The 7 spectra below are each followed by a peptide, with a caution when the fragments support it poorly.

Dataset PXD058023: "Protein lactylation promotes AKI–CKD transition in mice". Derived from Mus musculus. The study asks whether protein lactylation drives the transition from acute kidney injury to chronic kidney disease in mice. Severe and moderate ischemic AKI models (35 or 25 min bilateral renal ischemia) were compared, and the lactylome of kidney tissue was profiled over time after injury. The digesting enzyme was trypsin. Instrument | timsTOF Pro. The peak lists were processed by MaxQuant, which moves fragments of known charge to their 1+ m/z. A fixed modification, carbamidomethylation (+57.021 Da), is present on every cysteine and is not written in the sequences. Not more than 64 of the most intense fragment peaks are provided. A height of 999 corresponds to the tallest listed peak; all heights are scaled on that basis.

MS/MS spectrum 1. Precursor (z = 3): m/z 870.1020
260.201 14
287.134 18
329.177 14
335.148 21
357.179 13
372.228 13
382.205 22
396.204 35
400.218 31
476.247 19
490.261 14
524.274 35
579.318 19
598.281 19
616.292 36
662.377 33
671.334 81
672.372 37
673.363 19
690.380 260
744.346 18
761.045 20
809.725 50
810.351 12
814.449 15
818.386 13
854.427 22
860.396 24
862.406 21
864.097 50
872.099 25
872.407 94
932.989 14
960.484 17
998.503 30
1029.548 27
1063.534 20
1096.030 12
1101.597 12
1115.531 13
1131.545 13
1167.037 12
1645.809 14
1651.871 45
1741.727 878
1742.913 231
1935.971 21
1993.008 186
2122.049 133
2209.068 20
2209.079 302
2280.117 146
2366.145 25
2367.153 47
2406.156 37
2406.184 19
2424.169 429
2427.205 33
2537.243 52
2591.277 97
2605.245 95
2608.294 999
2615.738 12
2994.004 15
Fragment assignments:
prec	2608.294
y_22	2424.169
y_19	2209.079
y_17	1993.008
y_20	2280.117
y_18	2122.049
b_10	872.407
y_23	2537.243
prec-H2O+++	864.097
y_21	2367.153
y_22-H2O	2406.156
b_7	616.292
b_5	400.218
b_5-H2O	382.205
y_16	1935.971
y_5	579.318
b_7-H2O	598.281
int(AQS)	287.134
b_9	744.346
b_4	329.177
y_2	260.201
y_15++	932.989
b_21-H2O++	1115.531
int(QEV)	357.179
y_20-H2O++	1131.545
y_19-H2O++	1096.030
Candidate sequences: {"AIGSASEGAQSSLQEVYHK(hib)SMTLK": "85%"}

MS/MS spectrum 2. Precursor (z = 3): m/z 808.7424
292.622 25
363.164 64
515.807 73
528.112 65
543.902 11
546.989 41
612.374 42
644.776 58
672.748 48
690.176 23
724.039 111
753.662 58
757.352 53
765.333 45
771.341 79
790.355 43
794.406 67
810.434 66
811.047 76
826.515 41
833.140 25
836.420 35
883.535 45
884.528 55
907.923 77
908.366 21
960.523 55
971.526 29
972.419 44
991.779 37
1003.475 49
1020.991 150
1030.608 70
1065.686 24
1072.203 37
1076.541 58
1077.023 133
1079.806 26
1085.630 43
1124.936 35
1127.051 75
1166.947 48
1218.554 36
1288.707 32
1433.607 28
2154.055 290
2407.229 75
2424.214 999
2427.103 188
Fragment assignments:
prec	2424.214
b_19++	1077.023
b_14++	771.341
y_8++	515.807
y_8	1030.608
b_3	363.164
y_7	883.535
y_5	612.374
y_6	826.515
b_11-H2O	1218.554
Candidate sequences: {"QFSYTHICAGASAFGK(hib)NLLPR": "40%"}

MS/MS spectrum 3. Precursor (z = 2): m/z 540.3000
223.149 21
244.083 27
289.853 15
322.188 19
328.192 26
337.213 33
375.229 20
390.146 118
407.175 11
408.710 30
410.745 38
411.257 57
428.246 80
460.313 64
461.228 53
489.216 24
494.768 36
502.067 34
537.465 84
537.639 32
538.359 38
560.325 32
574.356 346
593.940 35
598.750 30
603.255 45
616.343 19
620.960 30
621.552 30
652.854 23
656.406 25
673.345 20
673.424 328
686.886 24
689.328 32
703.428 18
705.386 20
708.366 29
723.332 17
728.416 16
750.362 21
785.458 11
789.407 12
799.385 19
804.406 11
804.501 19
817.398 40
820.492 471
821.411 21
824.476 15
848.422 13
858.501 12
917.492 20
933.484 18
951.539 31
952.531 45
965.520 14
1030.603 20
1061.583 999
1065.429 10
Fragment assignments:
y_6	820.492
y_4	574.356
y_5	673.424
b_3-NH3	390.146
y_3	460.313
b_5-NH3	603.255
b_6-NH3	817.398
y_6++	410.745
y_5++	337.213
y_7	951.539
b_6-H2O++	408.710
b_4-NH3	489.216
b_7	933.484
b_3	407.175
Candidate sequences: {"QMFVNK(hib)VK": "85%"}

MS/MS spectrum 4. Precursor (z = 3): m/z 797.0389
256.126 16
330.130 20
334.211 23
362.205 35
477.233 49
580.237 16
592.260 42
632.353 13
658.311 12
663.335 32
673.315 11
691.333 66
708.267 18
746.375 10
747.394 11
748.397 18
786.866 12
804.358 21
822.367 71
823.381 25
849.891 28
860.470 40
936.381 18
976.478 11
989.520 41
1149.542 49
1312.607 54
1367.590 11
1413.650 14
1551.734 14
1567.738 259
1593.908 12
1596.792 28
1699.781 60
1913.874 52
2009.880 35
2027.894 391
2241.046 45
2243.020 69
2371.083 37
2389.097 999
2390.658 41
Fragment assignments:
prec	2389.097
y_17	2027.894
y_13	1567.738
b_6	822.367
b_18	2243.020
b_5	691.333
y_10	1312.607
b_3	477.233
y_9	1149.542
b_4	592.260
y_8	989.520
y_7	860.470
b_2	362.205
y_17-H2O	2009.880
a_5	663.335
y_14++	849.891
a_2	334.211
b_6-H2O	804.358
int(DDV)	330.130
int(PGTYCE)	708.267
y_11	1413.650
y_5	632.353
y_6	747.394
b_5-H2O	673.315
Candidate sequences: {"FK(hib)DDVMPGTYCEIDLDKEK": "90%"}

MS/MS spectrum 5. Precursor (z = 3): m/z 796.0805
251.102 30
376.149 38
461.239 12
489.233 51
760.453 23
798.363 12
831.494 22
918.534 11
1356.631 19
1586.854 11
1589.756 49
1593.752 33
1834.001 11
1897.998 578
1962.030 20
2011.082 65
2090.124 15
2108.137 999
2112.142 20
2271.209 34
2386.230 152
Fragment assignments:
y_19	2108.137
y_17	1897.998
prec	2386.230
y_18	2011.082
b_4	489.233
b_3	376.149
y_20	2271.209
a_2	251.102
y_6	760.453
y_7	831.494
y_19-H2O	2090.124
a_4	461.239
y_14	1586.854
y_17-CH4SO	1834.001
Candidate sequences: {"DYPLPDVAHVTM(ox)LSASQK(hib)ALK": "35%"}

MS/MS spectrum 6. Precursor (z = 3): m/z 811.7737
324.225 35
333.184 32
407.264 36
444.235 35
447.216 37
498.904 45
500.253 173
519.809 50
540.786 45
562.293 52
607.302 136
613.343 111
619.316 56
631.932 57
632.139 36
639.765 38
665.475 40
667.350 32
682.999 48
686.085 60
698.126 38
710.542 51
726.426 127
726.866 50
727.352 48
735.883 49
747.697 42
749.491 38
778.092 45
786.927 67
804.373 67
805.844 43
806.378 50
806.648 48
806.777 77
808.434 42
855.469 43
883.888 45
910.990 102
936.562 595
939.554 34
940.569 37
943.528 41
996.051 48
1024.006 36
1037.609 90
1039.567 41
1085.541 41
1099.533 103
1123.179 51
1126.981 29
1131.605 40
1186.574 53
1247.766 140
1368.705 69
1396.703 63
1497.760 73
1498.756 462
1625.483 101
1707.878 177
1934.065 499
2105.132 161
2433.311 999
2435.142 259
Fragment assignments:
prec	2433.311
y_9	936.562
b_16	1934.065
b_14	1707.878
y_5	500.253
b_18	2105.132
y_12	1247.766
b_5	607.302
y_7	726.426
y_6	613.343
b_8	1099.533
b_15++	910.990
y_10	1037.609
b_12	1497.760
a_11	1368.705
b_11	1396.703
b_9	1186.574
b_17++	996.051
Candidate sequences: {"KSEVYYDK(hib)SPLTPILLGNPGR": "80%"}

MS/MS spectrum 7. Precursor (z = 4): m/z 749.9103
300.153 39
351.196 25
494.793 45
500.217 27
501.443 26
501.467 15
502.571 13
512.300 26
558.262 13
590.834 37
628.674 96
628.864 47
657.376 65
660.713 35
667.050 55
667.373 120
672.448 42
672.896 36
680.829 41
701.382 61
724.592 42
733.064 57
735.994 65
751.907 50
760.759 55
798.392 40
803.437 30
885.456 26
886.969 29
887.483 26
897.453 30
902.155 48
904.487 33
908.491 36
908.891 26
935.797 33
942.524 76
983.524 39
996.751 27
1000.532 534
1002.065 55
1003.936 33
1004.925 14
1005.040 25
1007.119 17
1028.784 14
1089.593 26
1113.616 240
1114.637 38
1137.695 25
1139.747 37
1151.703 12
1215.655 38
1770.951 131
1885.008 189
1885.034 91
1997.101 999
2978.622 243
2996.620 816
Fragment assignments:
b_17	1997.101
prec	2996.620
y_9	1000.532
y_10	1113.616
b_15	1770.951
b_16+++	628.674
b_16++	942.524
y_6	701.382
int(PTT)	300.153
b_19-NH3++	1089.593
y_8-H2O	885.456
y_6++	351.196
Candidate sequences: {"KPLPDHVSIVEPK(hib)DEILPTTPISEQK": "20%", "K(hib)PLPDHVSIVEPKDEILPTTPISEQK": "15%"}